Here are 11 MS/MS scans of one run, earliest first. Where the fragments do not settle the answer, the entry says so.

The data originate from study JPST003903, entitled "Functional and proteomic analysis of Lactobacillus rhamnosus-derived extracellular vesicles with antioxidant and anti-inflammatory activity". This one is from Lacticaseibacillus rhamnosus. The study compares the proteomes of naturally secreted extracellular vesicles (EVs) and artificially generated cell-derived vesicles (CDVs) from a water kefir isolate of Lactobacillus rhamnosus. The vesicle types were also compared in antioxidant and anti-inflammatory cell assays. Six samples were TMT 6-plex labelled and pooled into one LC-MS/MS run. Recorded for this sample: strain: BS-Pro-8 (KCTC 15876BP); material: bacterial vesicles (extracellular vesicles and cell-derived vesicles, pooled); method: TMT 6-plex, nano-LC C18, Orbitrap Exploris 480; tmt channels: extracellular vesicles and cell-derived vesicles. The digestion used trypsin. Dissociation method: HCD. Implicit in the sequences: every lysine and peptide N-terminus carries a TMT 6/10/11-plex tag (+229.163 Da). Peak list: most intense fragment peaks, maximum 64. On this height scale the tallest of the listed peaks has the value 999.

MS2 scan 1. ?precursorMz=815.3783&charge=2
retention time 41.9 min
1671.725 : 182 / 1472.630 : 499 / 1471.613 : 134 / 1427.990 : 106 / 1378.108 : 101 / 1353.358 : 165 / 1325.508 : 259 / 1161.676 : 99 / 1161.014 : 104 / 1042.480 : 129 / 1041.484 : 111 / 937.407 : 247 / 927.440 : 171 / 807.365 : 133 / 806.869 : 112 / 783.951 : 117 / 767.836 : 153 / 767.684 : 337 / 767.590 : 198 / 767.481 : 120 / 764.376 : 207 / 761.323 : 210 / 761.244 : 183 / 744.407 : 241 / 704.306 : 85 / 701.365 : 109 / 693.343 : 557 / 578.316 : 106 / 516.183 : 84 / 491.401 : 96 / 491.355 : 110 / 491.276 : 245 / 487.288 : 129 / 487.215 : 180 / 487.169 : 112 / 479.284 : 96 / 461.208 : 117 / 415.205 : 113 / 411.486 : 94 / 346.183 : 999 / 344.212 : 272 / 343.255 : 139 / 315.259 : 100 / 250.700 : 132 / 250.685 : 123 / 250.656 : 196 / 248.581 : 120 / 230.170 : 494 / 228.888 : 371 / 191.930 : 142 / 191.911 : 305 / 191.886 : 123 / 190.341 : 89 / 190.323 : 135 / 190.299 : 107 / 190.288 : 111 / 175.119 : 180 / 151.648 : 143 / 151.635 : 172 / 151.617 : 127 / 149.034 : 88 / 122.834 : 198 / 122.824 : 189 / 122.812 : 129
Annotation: [(175.119, "y1"), (346.183, "y3"), (461.208, "y4"), (937.407, "y8"), (344.212, "b1"), (578.316, "b3"), (693.343, "b4"), (764.376, "b5"), (927.440, "b6"), (1041.484, "b7"), (479.284, "a2"), (806.869, "precursor-NH3(2+)"), (230.170, "tag ion"), (807.365, "precursor-NH3(2+) M+1"), (1042.480, "b7 M+1")]
Peptide: NYADAYNQN(deam)GNR (highly likely)

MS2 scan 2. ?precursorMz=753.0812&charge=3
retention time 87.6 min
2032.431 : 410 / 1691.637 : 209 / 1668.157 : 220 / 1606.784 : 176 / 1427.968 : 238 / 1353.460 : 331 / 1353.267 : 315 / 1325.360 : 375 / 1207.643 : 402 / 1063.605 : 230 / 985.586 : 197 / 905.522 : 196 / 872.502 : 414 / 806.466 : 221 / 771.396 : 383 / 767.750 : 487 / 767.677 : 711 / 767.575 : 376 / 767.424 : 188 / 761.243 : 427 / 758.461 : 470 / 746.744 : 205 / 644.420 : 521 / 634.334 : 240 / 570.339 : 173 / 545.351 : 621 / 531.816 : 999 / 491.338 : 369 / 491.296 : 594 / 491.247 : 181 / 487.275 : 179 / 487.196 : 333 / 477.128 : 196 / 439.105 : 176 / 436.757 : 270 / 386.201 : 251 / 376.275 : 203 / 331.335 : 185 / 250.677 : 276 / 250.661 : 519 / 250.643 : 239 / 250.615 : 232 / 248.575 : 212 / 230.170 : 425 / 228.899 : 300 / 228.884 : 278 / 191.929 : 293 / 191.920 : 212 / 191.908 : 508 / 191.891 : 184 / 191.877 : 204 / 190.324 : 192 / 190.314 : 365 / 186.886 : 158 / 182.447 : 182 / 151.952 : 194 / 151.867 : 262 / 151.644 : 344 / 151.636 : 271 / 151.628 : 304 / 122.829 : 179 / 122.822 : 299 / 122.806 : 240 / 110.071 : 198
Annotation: [(634.334, "y5"), (771.396, "y6"), (386.201, "y6(2+)"), (545.351, "b3"), (644.420, "b4"), (758.461, "b5"), (872.502, "b6"), (985.586, "b7"), (570.339, "y5-CH4SO"), (806.466, "y7-CH4SO"), (1063.605, "y10-CH4SO"), (746.744, "precursor-H2O(3+)"), (110.071, "immonium H"), (230.170, "tag ion")]
Peptide: TTLVNNLGSGTVVHQAM(ox)IR via the M+1 peak (highly likely)

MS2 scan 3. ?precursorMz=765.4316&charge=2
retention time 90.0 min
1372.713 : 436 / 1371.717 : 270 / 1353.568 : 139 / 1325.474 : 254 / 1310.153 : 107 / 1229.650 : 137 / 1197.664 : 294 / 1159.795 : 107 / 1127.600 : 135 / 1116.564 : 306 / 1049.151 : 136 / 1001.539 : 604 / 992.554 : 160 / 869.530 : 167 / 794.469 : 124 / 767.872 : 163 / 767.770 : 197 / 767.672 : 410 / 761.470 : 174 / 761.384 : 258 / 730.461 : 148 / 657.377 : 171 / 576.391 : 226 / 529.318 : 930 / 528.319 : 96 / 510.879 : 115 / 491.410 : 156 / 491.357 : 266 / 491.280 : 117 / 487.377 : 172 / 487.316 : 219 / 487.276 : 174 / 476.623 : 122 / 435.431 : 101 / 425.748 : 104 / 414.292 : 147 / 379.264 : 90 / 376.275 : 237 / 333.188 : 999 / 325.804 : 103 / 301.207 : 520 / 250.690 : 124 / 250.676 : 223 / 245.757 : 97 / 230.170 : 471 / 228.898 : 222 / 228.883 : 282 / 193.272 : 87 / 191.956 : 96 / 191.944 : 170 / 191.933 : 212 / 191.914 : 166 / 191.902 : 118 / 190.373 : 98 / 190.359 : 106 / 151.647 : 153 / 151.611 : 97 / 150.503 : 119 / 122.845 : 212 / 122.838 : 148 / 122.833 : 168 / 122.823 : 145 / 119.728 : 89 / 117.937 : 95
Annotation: [(333.188, "y3"), (1001.539, "y9"), (1116.564, "y10"), (1229.650, "y11"), (301.207, "b1"), (414.292, "b2"), (529.318, "b3"), (657.377, "b4"), (869.530, "b6"), (1197.664, "b9"), (230.170, "tag ion")]
Peptide: AIN(deam)QLVNVDGTR (about even); or ALN(deam)QLVNVDGTR (about even)

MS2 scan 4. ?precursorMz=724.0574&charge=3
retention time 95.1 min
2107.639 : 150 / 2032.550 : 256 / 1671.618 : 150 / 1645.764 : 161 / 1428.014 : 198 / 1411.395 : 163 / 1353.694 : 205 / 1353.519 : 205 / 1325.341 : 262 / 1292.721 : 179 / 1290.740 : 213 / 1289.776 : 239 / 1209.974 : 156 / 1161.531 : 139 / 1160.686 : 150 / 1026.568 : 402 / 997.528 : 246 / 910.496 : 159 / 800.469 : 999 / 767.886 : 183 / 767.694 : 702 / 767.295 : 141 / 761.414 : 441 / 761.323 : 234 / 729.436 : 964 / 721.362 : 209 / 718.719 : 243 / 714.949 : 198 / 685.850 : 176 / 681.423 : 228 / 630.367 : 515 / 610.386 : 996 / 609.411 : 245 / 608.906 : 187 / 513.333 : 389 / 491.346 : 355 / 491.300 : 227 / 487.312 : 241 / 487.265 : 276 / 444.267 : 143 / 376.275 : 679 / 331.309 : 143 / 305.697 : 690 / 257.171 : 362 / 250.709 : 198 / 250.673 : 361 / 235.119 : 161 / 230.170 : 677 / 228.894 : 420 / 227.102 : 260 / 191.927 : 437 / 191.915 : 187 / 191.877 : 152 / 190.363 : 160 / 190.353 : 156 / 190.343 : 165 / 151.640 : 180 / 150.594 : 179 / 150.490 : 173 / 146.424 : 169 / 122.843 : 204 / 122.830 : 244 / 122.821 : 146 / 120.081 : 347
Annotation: [(376.275, "y1"), (513.333, "y2"), (257.171, "y2(2+)"), (610.386, "y3"), (305.697, "y3(2+)"), (681.423, "y4"), (910.496, "y6"), (997.528, "y7"), (685.850, "y10(2+)"), (721.362, "y11(2+)"), (444.267, "b2"), (630.367, "b4"), (729.436, "b5"), (800.469, "b6"), (1026.568, "b8"), (120.081, "immonium F"), (230.170, "tag ion")]
Peptide: VDSVVAPEFSNDAPHK (almost certain)

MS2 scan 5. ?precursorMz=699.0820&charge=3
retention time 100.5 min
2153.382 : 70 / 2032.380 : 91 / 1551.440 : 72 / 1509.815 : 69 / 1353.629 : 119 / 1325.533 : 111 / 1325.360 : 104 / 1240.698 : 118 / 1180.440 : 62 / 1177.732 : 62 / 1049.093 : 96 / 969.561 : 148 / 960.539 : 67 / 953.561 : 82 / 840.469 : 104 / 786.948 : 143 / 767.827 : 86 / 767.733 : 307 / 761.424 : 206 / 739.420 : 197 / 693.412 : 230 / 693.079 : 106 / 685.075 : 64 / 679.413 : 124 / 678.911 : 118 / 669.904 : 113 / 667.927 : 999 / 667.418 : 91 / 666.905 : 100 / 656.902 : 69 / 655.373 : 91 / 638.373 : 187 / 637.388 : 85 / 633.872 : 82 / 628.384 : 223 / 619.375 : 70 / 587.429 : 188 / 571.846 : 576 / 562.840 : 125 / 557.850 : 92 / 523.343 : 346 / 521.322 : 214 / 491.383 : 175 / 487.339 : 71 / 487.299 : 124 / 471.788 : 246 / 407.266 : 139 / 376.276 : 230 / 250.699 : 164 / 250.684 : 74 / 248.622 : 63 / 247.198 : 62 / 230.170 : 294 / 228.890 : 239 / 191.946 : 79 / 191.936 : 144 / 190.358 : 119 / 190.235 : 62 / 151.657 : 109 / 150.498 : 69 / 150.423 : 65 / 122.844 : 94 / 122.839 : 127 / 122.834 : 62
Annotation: [(376.276, "y1"), (523.343, "y2"), (638.373, "y3"), (739.420, "y4"), (840.469, "y5"), (953.561, "y6"), (587.429, "b1"), (407.266, "b3(2+)"), (471.788, "b4(2+)"), (521.322, "b5(2+)"), (571.846, "b6(2+)"), (628.384, "b7(2+)"), (678.911, "b8(2+)"), (786.948, "b10(2+)"), (562.840, "b6-H2O(2+)"), (669.904, "b8-H2O(2+)"), (693.079, "precursor-H2O(3+)"), (693.412, "precursor-NH3(3+)"), (230.170, "tag ion"), (679.413, "b8(2+) M+1")]
Peptide: KPEEVTLTTN(deam)FK (highly likely)

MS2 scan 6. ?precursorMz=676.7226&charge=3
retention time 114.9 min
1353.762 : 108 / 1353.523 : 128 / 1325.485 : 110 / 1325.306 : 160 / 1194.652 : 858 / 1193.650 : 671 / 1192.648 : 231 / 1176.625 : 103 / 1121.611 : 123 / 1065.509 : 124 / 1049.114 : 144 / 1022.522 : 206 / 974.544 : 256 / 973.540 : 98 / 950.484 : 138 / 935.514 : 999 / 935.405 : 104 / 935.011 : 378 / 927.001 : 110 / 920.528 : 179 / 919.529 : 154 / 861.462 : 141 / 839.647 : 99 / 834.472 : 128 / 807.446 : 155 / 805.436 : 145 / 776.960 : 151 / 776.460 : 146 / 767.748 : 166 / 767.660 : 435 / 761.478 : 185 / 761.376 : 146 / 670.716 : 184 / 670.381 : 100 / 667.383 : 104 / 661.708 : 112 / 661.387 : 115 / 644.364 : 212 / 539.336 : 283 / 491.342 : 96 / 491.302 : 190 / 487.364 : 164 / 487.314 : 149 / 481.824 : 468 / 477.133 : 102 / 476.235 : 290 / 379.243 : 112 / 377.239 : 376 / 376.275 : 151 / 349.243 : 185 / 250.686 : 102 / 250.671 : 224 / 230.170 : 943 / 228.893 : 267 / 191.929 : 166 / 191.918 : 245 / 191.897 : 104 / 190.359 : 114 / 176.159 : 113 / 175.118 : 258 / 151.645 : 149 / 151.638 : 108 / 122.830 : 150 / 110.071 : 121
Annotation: [(376.275, "y1"), (481.824, "y4(2+)"), (539.336, "y5(2+)"), (670.381, "y7(2+)"), (776.460, "y9(2+)"), (476.235, "b2"), (950.484, "b6"), (1065.509, "b7"), (670.716, "precursor-NH3(3+)"), (230.170, "tag ion"), (776.960, "y9(2+) M+1")]
Peptide: MDLVFDDQTKK via the M+1 peak (about even)

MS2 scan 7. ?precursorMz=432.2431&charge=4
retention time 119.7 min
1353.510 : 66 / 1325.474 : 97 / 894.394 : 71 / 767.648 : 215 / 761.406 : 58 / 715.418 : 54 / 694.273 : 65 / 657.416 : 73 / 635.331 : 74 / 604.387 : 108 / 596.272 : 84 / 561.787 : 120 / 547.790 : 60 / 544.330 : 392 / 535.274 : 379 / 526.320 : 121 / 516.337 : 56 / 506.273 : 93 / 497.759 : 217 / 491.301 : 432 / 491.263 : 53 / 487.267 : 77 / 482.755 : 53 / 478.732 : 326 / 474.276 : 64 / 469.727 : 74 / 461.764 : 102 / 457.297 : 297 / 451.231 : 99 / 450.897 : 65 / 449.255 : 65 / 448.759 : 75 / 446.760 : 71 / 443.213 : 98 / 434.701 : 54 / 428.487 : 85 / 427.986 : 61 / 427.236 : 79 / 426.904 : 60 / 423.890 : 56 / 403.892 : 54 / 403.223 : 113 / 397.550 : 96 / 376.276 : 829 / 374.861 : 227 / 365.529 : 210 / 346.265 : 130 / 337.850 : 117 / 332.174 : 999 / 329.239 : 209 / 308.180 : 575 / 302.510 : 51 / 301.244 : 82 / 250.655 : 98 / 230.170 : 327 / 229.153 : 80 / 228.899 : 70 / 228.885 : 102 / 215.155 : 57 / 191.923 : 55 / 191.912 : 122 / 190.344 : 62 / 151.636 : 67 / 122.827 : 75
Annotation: [(376.276, "y1"), (491.301, "y2"), (604.387, "y3"), (443.213, "y5(2+)"), (478.732, "y6(2+)"), (535.274, "y7(2+)"), (635.331, "y9(2+)"), (329.239, "b1"), (457.297, "b2"), (544.330, "b3"), (657.416, "b4"), (474.276, "y2-NH3"), (715.418, "y4-NH3"), (434.701, "y5-NH3(2+)"), (469.727, "y6-H2O(2+)"), (526.320, "b3-H2O"), (301.244, "a1"), (516.337, "a3"), (427.986, "precursor-NH3(4+)"), (230.170, "tag ion")]
Peptide: VQSIIADQLDK, carrying a calcium ion in place of two protons (+37.947 Da) at an undetermined site (highly likely)

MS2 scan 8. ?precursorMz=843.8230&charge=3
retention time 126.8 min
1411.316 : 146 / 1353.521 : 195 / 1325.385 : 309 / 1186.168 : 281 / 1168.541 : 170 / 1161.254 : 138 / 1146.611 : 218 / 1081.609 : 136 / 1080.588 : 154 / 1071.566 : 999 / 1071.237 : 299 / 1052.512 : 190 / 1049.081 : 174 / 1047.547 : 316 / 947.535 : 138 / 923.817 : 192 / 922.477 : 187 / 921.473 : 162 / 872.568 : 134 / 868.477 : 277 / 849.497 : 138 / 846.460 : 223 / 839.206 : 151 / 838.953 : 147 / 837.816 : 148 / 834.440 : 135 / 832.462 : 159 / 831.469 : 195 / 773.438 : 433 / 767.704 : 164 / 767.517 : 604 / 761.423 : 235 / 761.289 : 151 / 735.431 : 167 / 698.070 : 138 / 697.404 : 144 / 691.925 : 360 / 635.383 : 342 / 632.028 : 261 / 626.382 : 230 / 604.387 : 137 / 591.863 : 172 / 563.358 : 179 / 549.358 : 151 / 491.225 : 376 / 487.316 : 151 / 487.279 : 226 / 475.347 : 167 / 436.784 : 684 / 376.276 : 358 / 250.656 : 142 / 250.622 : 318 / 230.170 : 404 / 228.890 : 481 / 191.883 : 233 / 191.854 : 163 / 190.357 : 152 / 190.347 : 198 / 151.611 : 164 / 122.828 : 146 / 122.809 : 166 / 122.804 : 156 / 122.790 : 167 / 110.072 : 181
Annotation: [(831.469, "y8"), (1047.547, "y10"), (1146.611, "y11"), (872.568, "b4"), (436.784, "b4(2+)"), (563.358, "b7(2+)"), (591.863, "b8(2+)"), (635.383, "b9(2+)"), (691.925, "b10(2+)"), (849.497, "b13(2+)"), (626.382, "b9-H2O(2+)"), (837.816, "precursor-NH3(3+)"), (230.170, "tag ion")]
Peptide: IKGDGPVGSIVTDGTQLGTVR via the M+1 peak (highly likely)

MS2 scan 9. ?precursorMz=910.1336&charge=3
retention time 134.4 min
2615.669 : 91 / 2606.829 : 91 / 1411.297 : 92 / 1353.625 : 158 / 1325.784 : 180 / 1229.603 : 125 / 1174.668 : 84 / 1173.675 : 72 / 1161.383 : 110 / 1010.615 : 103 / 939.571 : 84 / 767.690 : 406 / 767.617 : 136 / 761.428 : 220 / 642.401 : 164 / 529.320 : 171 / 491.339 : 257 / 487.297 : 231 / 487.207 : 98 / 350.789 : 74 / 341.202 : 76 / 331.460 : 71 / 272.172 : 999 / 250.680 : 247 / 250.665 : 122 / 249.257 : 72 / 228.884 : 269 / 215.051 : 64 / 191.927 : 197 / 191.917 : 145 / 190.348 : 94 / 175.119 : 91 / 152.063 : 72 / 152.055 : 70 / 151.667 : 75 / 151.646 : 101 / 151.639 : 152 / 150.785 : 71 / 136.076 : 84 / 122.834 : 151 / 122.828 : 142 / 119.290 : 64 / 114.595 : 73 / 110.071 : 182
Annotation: [(175.119, "y1"), (272.172, "y2"), (529.320, "b3"), (642.401, "b4"), (939.571, "b7"), (1010.615, "b8"), (1173.675, "b9"), (110.071, "immonium H"), (136.076, "immonium Y"), (1174.668, "b9 M+1")]
Peptide: LADLPISAYVHSNGEPLGDYDPR (highly likely)

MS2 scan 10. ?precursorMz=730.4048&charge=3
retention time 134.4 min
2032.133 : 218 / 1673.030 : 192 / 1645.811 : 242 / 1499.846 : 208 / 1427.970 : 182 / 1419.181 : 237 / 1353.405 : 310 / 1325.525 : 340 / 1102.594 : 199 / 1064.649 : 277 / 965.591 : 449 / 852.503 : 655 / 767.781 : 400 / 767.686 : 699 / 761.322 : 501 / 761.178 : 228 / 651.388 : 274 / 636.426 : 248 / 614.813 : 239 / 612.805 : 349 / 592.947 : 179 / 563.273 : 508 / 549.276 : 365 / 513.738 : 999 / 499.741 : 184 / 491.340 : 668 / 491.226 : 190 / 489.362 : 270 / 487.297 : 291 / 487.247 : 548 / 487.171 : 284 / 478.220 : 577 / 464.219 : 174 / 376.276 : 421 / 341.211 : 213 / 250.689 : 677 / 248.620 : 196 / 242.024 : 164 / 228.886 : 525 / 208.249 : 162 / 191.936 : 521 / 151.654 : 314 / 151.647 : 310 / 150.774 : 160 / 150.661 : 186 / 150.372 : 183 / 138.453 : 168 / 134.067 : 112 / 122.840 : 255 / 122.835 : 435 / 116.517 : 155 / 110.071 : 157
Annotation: [(376.276, "y1"), (489.362, "y2"), (636.426, "y3"), (852.503, "y5"), (965.591, "y6"), (1064.649, "y7"), (478.220, "b6(2+)"), (513.738, "b7(2+)"), (563.273, "b8(2+)"), (612.805, "b9(2+)"), (110.071, "immonium H")]
Peptide: DETHN(deam)QAVVLSEFLK (more likely than not); or DETHNQ(deam)AVVLSEFLK (less likely)

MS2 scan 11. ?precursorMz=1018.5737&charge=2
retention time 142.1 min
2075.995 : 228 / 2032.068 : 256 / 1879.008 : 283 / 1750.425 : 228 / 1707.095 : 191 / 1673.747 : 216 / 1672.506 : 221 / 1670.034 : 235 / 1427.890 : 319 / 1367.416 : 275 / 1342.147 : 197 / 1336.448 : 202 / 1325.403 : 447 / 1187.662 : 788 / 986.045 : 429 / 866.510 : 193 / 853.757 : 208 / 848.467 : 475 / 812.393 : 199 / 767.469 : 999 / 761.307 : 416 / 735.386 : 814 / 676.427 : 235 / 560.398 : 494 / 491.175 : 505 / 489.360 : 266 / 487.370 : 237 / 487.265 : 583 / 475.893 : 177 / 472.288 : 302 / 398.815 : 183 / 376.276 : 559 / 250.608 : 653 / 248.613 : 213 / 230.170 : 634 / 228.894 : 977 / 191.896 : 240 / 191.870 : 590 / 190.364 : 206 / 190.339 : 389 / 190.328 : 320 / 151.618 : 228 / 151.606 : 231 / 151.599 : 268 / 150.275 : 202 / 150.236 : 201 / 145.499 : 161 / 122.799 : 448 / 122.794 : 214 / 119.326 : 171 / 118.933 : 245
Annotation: [(376.276, "y1"), (489.360, "y2"), (560.398, "y3"), (1187.662, "y8"), (735.386, "b5"), (848.467, "b6"), (230.170, "tag ion")]
Peptide: ATGFEIPTWQDALK via the M+1 peak (highly likely)